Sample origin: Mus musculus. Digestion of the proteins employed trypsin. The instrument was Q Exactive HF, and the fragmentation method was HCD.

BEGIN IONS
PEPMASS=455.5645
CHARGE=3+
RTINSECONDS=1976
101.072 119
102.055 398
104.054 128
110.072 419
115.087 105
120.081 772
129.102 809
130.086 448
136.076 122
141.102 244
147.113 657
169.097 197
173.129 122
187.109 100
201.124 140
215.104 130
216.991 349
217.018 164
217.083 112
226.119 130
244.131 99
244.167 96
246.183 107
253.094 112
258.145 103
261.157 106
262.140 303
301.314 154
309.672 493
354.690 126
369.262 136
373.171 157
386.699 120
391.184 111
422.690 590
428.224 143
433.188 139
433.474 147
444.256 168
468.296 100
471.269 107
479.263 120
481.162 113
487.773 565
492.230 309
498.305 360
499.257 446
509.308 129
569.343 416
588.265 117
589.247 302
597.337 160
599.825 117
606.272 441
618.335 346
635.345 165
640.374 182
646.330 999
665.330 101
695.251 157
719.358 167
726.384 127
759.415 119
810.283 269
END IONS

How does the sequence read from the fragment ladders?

The 3+ precursor ion, m/z 455.5645, has neutral mass 1363.672 Da.

With water plus a proton (19.018) as the starting point, the y ladder from the C-terminus reads:
y1 147.113: +128.095 = K
y2 262.140: +115.027 = D
y3 391.184: +129.044 = E
y4 492.230: +101.046 = T
y5 606.272: +114.042 = N
y6 719.358: +113.086 = L/I
From the last y ion to the whole peptide (MH+): 645.32 = an unread stretch

Series: b; read from: N-terminus; start: a proton (1.007):
b 428.224: +427.217 = an unread stretch
b 499.257: +71.033 = A
b 646.330: +147.073 = F
b 759.415: +113.085 = L/I

Result: <gap 427.217>AFLNTEDK, incomplete where a mass is shown. Each L may be isoleucine.

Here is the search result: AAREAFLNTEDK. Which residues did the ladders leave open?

- AARE: calculated 427.218, observed 427.217
Calculated mass 1363.673 Da; observed 1363.672 Da.

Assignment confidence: almost certain, 99%
Annotation: 102.055: imm. E | 115.087: a2 | 120.081: imm. F | 129.102: y1-18 | 130.086: y1-17 | 147.113: y1 | 244.131: y2-18 | 262.140: y2 | 373.171: y3-18 | 391.184: y3 | 428.224: b4 | 471.269: a5 | 492.230: y4 | 499.257: b5 | 588.265: y5-18 | 589.247: y5-17 | 606.272: y5 | 618.335: a6 | 646.330: b6 | 719.358: y6 | 759.415: b7